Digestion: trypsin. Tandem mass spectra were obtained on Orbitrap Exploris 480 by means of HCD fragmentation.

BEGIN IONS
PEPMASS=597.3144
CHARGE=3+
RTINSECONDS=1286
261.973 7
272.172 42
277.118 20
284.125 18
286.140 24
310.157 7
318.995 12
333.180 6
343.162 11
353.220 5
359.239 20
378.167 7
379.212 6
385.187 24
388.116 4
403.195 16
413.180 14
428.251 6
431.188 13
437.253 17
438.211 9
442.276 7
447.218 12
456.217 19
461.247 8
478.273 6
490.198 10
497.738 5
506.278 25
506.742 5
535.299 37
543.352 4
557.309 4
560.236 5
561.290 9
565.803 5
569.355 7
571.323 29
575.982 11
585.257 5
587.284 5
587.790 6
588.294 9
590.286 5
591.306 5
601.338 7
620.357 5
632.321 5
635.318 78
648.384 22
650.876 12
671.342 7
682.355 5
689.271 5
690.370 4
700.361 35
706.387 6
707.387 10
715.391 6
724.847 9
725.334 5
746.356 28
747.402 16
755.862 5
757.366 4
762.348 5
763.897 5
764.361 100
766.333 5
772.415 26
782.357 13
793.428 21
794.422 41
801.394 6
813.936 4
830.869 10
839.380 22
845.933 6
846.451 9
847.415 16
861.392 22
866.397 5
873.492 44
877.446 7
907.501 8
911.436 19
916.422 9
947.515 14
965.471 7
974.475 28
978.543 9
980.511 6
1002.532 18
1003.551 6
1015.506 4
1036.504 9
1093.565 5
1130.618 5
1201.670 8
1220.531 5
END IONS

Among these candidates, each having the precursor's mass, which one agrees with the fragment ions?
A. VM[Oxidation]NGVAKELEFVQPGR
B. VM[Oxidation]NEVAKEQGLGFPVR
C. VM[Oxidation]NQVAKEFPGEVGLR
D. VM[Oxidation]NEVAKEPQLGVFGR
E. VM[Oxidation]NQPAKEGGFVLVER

The answer is D.

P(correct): 0.99
Fragment matches: 379.212 (y3) | 437.253 (y8 2+) | 461.247 (y4-NH3) | 478.273 (y4) | 490.198 (b4) | 535.299 (y5) | 557.309 (y10-NH3 2+) | 575.982 (parent-CH4SO 3+) | 591.306 (parent-H2O 3+) | 601.338 (y11 2+) | 648.384 (y6) | 650.876 (y12 2+) | 706.387 (y13-H2O 2+) | 715.391 (y13 2+) | 763.897 (y14-NH3 2+) | 772.415 (y14 2+) | 813.936 (y15-CH4SO 2+) | 845.933 (y15 2+) | 873.492 (y8) | 1002.532 (y9) | 1130.618 (y10) | 1201.670 (y11)